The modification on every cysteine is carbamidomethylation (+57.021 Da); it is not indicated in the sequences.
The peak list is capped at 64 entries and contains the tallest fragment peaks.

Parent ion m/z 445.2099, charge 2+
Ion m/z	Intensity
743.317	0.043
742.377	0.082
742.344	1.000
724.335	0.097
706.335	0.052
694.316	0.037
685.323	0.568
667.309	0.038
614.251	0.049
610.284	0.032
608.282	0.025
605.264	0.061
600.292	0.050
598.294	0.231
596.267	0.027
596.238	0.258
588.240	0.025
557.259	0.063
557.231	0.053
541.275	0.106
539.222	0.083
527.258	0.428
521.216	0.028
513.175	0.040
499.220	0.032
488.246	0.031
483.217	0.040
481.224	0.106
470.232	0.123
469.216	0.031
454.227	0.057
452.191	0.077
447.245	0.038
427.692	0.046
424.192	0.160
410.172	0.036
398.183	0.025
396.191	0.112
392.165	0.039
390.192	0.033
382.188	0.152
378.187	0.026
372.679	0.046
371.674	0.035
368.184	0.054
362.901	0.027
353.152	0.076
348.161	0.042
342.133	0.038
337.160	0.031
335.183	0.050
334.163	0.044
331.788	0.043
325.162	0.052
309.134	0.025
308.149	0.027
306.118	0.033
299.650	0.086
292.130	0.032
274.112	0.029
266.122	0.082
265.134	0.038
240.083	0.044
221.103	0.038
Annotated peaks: 470.232 -> y4, 527.258 -> y5 +G, 598.294 -> y6 +A, 299.650 -> y6 2+, 685.323 -> y7 +S, 742.344 -> y8 +G, 371.674 -> y8 2+, 292.130 -> b3 +FGS, 743.317 -> b8, 667.309 -> y7-H2O, 334.163 -> y7-H2O 2+, 724.335 -> y8-H2O, 610.284 -> b7-H2O, 266.122 -> internal AGH, 337.160 -> internal AGHA
Rank 1: FGSAGHADK - near certain
Share of listed intensity explained: 51% | Bonds covered: 6 of 8 | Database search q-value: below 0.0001 | Protein: Fructose-1,6-bisphosphate aldolase (CCNA_03360, A0A0H3CBD8) | Residues: 323-331 | Species: Caulobacter vibrioides | Precursor neutral mass: 888.405 Da | Specificity: one end was not made by the enzyme | Order taken from the database: H6-D8

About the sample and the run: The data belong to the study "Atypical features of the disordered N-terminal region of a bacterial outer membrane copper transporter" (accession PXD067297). Sample: Caulobacter vibrioides NA1000. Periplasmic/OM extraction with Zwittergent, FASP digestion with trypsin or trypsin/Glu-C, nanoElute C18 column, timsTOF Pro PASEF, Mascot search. Experimental condition: strain: NA1000; medium: PYE. Protease for the digest: trypsin. Instrument | timsTOF Pro.